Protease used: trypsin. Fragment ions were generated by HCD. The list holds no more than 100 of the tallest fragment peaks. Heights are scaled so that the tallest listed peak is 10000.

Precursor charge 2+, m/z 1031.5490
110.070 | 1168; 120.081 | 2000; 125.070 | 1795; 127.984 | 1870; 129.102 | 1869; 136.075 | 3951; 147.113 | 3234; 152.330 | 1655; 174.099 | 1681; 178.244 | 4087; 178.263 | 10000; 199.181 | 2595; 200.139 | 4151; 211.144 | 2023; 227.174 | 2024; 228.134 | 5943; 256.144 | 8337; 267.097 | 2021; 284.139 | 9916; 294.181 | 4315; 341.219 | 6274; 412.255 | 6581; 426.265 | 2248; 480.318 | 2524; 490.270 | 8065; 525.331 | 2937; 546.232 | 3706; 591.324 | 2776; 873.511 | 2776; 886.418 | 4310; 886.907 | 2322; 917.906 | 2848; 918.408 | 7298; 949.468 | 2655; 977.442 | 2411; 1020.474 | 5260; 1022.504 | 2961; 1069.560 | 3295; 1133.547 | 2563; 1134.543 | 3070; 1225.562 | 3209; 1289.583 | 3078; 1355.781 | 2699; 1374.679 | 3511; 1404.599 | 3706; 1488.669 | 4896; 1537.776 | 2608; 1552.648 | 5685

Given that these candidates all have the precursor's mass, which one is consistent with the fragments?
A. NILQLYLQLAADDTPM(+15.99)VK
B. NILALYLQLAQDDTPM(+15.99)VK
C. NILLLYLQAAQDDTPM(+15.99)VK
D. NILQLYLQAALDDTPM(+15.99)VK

B: NILALYLQLAQDDTPM(+15.99)VK. Count the b and y ions that match: 5 for A, 11 for B, 6 for C and 5 for D.

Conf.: 0.99
Assigned peaks:
- y1-H2O, 129.102
- immonium Y, 136.075
- y1, 147.113
- a2, 200.139
- b2, 228.134
- b3, 341.219
- b4, 412.255
- y4, 490.270
- b5, 525.331
- y5, 591.324
- y9, 1020.474
- y10, 1133.547
- y10 iso1, 1134.543
- y12, 1374.679
- y13, 1537.776